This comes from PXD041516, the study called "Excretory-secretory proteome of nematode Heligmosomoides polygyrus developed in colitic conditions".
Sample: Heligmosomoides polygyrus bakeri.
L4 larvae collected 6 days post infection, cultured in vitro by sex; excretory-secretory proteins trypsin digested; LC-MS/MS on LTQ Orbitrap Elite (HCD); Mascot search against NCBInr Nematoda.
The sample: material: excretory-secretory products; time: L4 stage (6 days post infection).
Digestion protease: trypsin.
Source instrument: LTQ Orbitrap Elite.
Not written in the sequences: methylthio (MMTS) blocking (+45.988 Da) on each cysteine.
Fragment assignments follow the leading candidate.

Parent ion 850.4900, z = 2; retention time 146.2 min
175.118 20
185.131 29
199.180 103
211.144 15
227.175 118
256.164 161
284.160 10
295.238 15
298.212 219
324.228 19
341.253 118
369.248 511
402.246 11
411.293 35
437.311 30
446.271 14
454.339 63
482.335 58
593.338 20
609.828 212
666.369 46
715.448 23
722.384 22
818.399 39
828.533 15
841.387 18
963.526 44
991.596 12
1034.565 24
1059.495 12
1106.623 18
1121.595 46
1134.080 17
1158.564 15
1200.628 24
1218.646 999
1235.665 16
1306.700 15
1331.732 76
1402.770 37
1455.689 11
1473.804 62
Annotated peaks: 175.118 -> y1 +R, 446.271 -> y4 +SAI, 593.338 -> y5 +F, 722.384 -> y6 +E, 963.526 -> y8 +LQ, 1034.565 -> y9 +A, 1121.595 -> y10 +S, 1218.646 -> y11 +P, 609.828 -> y11(2+), 1331.732 -> y12 +L, 666.369 -> y12(2+), 1402.770 -> y13 +A, 1473.804 -> y14 +A, 227.175 -> b2 +LI, 298.212 -> b3 +A, 369.248 -> b4 +A, 482.335 -> b5 +L, 1200.628 -> y11-H2O, 199.180 -> a2, 341.253 -> a4, 454.339 -> a5, 211.144 -> int LP, 256.164 -> int IAA
First choice: LIAALPSALQEFSAIR
P(correct): 99%
PTMs: none | Elemental formula: C78H130N20O22 | Mass error: -0.8 ppm | Intensity explained: 89% | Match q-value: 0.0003 | Source protein: DUF148 domain-containing protein (HPBE_LOCUS27329, A0A183GXB0) | Position in protein: 106-121 | Neutral mass: 1698.965 Da